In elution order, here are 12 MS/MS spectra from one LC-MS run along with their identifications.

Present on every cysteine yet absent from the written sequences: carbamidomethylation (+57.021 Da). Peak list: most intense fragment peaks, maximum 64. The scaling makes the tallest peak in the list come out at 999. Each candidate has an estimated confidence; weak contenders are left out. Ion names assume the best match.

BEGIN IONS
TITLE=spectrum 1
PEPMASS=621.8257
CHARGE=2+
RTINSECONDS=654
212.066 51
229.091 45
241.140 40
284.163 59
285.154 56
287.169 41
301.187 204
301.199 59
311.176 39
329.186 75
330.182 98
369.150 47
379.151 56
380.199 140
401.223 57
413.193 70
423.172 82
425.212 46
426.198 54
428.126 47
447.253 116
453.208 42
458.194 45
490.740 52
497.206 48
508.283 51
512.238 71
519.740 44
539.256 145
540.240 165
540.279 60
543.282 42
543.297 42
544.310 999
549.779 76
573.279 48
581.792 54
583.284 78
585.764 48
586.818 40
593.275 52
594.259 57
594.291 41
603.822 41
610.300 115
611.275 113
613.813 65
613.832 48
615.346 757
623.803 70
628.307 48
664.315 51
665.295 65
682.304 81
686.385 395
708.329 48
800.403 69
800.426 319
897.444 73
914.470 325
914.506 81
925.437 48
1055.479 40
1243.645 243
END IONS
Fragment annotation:
- internal AVN, 285.15
- y3-H2O, 287.17
- a4, 301.19
- b4, 329.19
- b5-H2O, 425.21
- b5-NH3, 426.20
- y5, 447.25
- b6-H2O, 539.26
- b6-NH3, 540.24
- y6, 544.31
- b7-H2O, 610.30
- b7-NH3, 611.28
- y7, 615.35
- b7, 628.31
- y8, 686.39
- y9, 800.43
- y10-NH3, 897.44
- y10, 914.47
Rank 1: ASAVNNAAPAAASK
Assignment confidence: 0.90
Next best: none in contention
Chemical formula: C51H87N17O19
Precursor mass error: +0.3 ppm
Explained intensity: 59%
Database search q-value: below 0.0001

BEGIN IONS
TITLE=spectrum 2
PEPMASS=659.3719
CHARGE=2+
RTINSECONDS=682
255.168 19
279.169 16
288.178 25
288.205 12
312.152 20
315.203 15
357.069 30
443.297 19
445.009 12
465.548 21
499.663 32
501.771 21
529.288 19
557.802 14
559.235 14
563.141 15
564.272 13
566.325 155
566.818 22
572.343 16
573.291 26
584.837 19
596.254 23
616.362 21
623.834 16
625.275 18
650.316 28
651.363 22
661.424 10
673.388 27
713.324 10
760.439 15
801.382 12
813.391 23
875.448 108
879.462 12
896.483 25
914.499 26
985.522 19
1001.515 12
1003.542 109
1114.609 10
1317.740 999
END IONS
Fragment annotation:
- b3, 315.20
- b4, 443.30
- y10^2, 566.33
- y6, 673.39
- y8, 875.45
- y9-H2O, 985.52
- y9, 1003.54
- y10-NH3, 1114.61
- precursor, 1317.74
Rank 1: SVKKSDIENVAK
Assignment confidence: 0.90
Next best: none in contention
Chemical formula: C56H100N16O20
Precursor mass error: -0.6 ppm
Explained intensity: 69%
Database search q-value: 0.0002

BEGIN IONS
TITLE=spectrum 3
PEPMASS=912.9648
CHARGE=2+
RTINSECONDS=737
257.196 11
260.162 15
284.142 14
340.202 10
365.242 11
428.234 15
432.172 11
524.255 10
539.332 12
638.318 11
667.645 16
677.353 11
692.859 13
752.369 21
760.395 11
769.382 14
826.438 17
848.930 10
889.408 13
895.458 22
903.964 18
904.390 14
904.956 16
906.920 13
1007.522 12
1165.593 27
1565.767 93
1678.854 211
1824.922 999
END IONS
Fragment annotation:
- b2, 257.20
- y2, 260.16
- b5, 539.33
- y19^2, 848.93
- precursor-H2O^2, 903.96
- b10, 1007.52
- b12, 1165.59
- b18, 1565.77
- b19, 1678.85
- precursor, 1824.92
Rank 1: KKPNAPANDASASGAGGAIQ
Assignment confidence: 0.90
Next best: none in contention
Chemical formula: C75H125N25O28
Precursor mass error: +1.3 ppm
Explained intensity: 84%
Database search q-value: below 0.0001

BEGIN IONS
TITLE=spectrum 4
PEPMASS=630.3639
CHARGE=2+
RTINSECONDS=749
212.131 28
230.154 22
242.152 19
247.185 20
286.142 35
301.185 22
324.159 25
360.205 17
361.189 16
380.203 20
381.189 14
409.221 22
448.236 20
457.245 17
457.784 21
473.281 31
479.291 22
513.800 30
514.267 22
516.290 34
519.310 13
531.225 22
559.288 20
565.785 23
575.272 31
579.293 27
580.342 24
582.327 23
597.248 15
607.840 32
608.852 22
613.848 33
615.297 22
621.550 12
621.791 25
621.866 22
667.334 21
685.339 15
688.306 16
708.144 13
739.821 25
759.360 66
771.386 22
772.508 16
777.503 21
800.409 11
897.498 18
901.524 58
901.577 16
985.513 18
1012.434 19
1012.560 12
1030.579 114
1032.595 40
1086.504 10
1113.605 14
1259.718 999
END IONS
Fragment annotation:
- b2, 230.15
- b6, 688.31
- b7, 759.36
- y8, 901.52
- b9, 985.51
- y9-H2O, 1012.56
- y9, 1030.58
- b10, 1113.61
- precursor, 1259.72
Rank 1: TKEEAEAIIKK
Assignment confidence: 0.90
Next best: none in contention
Chemical formula: C55H98N14O19
Precursor mass error: -0.0 ppm
Explained intensity: 56%
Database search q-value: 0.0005

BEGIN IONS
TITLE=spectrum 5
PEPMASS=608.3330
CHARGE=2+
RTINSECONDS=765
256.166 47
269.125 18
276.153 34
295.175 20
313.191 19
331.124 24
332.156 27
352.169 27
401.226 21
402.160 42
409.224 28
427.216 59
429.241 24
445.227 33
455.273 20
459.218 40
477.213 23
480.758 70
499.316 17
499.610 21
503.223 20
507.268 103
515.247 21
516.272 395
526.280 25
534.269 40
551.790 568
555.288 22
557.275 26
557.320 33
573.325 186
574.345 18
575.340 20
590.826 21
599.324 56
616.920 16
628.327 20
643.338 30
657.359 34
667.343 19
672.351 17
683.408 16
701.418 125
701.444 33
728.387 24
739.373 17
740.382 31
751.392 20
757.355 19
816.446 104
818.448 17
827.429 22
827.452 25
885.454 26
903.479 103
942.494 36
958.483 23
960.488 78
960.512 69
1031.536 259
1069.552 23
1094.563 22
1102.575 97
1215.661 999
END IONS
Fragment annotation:
- b3, 256.17
- y2, 276.15
- b4-H2O, 295.18
- b4, 313.19
- internal AGSD, 331.12
- internal PSLE, 427.22
- y9^2, 480.76
- y10-H2O^2, 507.27
- b6, 515.25
- y10^2, 516.27
- b11-H2O^2, 526.28
- y11^2, 551.79
- y5, 573.33
- precursor-H2O^2, 599.32
- b7, 643.34
- y6-H2O, 683.41
- y6, 701.42
- y7, 816.45
- b9, 827.43
- y8, 903.48
- y9-H2O, 942.49
- y10, 1031.54
- b11, 1069.55
- y11, 1102.58
- precursor, 1215.66
Rank 1: IAAGSDKPSLEK
Assignment confidence: 0.99
Next best: none in contention
Chemical formula: C52H90N14O19
Precursor mass error: +0.6 ppm
Explained intensity: 77%
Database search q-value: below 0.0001

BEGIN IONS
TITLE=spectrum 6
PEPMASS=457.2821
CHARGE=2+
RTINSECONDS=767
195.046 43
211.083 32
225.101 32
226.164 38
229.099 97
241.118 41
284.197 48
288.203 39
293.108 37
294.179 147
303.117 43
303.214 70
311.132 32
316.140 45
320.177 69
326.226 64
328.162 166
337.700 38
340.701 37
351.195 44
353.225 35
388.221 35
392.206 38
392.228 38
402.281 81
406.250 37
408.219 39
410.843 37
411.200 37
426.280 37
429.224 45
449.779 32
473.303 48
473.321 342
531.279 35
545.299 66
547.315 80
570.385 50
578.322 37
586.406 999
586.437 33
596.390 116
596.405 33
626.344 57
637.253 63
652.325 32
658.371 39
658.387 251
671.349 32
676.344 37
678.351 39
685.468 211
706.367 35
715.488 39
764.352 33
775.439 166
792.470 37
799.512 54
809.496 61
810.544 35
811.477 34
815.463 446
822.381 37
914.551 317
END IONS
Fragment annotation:
- b2-H2O, 211.08
- internal VLA, 284.20
- y2, 303.21
- b3-NH3, 311.13
- b3, 328.16
- y3, 402.28
- y4, 473.32
- y5, 586.41
- y6, 685.47
- y7, 799.51
Rank 1: NNVLAVKR
Assignment confidence: 0.99
Next best: none in contention
Chemical formula: C39H72N14O11
Precursor mass error: -0.9 ppm
Explained intensity: 37%
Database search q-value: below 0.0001

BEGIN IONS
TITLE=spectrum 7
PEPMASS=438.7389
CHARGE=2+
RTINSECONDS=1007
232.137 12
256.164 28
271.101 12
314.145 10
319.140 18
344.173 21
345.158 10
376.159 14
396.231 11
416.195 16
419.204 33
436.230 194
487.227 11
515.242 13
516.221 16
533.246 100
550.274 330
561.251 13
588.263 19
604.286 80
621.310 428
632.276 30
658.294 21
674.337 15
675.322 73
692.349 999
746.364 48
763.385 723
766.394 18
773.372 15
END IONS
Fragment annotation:
- y2, 232.14
- b3, 256.16
- internal AANG, 314.15
- internal NGF, 319.14
- internal NGFG, 376.16
- y4-NH3, 419.20
- y4, 436.23
- y5-NH3, 533.25
- y5, 550.27
- y6-NH3, 604.29
- y6, 621.31
- y7-NH3, 675.32
- y7, 692.35
- y8-NH3, 746.36
- y8, 763.39
Rank 1: IAAANGFGR
Assignment confidence: 0.99
Next best: none in contention
Chemical formula: C38H61N13O11
Precursor mass error: +2.2 ppm
Explained intensity: 93%
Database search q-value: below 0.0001

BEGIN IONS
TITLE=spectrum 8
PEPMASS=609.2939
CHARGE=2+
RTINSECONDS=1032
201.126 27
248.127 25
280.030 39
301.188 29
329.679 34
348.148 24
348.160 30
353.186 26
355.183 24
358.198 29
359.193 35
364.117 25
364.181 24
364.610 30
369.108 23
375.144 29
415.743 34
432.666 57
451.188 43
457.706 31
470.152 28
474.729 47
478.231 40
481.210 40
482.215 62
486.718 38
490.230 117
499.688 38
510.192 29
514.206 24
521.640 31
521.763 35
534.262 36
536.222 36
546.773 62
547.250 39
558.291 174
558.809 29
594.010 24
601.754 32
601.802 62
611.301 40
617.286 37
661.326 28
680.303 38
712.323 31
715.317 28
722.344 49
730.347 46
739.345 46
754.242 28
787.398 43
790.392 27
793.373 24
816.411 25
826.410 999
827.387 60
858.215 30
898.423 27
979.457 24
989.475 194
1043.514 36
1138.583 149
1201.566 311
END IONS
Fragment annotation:
- a2, 201.13
- y3, 359.19
- a3, 364.18
- y8-NH3^2, 486.72
- b5, 617.29
- internal PQQNPD, 680.30
- y6-NH3, 712.32
- y7, 826.41
- y8, 989.48
Rank 1: DLYPQQNPDK
Assignment confidence: 0.90
Next best: none in contention
Chemical formula: C53H80N14O19
Precursor mass error: +0.7 ppm
Explained intensity: 36%
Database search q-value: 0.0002

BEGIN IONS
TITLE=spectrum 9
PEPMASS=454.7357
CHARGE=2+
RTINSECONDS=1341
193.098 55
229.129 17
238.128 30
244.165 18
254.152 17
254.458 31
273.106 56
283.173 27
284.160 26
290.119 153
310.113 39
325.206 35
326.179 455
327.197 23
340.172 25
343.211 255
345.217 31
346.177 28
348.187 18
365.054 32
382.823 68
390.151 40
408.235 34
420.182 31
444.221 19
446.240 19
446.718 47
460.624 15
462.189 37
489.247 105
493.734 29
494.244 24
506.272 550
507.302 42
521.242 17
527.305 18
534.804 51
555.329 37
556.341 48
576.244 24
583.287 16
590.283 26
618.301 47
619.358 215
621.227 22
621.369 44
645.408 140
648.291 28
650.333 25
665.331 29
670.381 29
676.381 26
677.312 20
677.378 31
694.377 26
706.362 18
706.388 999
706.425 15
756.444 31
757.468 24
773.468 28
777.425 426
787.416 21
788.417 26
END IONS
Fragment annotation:
- y2-NH3, 229.13
- b3, 290.12
- y3-NH3, 326.18
- y3, 343.21
- y4-NH3, 489.25
- y4, 506.27
- y5, 619.36
- y6, 706.39
- y7, 777.43
Rank 1: MASLYPAR
Assignment confidence: 0.99
Next best: none in contention
Chemical formula: C40H65N11O11S
Precursor mass error: -1.9 ppm
Explained intensity: 64%
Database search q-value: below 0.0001

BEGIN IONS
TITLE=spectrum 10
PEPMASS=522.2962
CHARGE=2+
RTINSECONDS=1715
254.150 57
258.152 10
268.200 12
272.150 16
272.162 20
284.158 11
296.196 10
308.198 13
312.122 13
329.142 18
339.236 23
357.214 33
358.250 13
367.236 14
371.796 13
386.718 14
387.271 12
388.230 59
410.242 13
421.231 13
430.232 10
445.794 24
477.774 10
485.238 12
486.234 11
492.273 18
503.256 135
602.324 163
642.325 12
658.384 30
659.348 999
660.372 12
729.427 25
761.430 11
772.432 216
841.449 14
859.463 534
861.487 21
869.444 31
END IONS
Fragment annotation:
- b3-H2O, 254.15
- b3, 272.16
- internal SIGV, 357.21
- b4-H2O, 367.24
- y7^2, 386.72
- y3, 388.23
- y8-H2O^2, 421.23
- y8^2, 430.23
- y9-H2O^2, 477.77
- y4-NH3, 486.23
- y4, 503.26
- y5, 602.32
- y6-NH3, 642.33
- y6, 659.35
- y7, 772.43
- y8-H2O, 841.45
- y8, 859.46
Rank 1: ALSIGVDNVR
Assignment confidence: 0.99
Next best: none in contention
Chemical formula: C44H78N14O15
Precursor mass error: +0.7 ppm
Explained intensity: 87%
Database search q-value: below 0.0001

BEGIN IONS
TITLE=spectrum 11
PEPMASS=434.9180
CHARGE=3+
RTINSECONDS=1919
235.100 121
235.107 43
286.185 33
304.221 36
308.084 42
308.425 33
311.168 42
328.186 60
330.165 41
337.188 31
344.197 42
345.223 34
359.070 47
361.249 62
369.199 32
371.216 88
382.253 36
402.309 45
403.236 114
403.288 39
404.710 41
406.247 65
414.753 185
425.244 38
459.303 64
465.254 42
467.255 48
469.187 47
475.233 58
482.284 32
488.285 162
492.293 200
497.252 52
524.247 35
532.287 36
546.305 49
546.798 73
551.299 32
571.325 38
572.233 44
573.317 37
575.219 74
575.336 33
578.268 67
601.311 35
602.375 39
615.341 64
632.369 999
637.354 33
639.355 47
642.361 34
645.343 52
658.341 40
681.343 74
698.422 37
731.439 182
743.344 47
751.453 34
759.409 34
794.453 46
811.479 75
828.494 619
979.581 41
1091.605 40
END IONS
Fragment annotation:
- y2-NH3, 286.19
- b3, 328.19
- internal VTE, 330.17
- internal FPV, 344.20
- y7^2, 414.75
- y8^2, 488.29
- y5-NH3, 615.34
- y5, 632.37
- y6, 731.44
- y7, 828.49
Rank 1: VIDFPVTEVKR
Assignment confidence: 0.90
Next best: none in contention
Chemical formula: C60H99N15O17
Precursor mass error: -1.7 ppm
Explained intensity: 46%
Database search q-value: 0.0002

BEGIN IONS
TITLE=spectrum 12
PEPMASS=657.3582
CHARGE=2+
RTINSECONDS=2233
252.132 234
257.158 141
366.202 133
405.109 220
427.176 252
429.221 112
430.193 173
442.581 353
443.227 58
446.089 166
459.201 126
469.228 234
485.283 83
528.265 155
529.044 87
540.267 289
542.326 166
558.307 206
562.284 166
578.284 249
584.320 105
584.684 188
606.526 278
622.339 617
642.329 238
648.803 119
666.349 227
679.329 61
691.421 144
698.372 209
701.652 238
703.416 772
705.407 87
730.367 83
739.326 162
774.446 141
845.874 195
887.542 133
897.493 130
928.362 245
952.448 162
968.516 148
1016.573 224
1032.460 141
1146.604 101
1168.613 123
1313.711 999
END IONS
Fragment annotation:
- b4, 427.18
- b5, 540.27
- y6, 703.42
- y7, 774.45
- y8, 887.54
- b9, 968.52
- y9, 1016.57
- precursor, 1313.71
Rank 1: APEELAPFIAQK
Assignment confidence: 0.90
Next best: none in contention
Chemical formula: C61H96N14O18
Precursor mass error: -0.7 ppm
Explained intensity: 30%
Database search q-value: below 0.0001

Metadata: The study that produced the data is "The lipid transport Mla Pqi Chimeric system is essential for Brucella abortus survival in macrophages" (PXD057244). The material is from Brucella abortus. Recorded for this sample: material: cell lysate; extract: Strep-tag affinity pull-down of MpcA (MagStrep XT beads). Enzyme used for proteolysis: trypsin. Instrument: timsTOF Pro.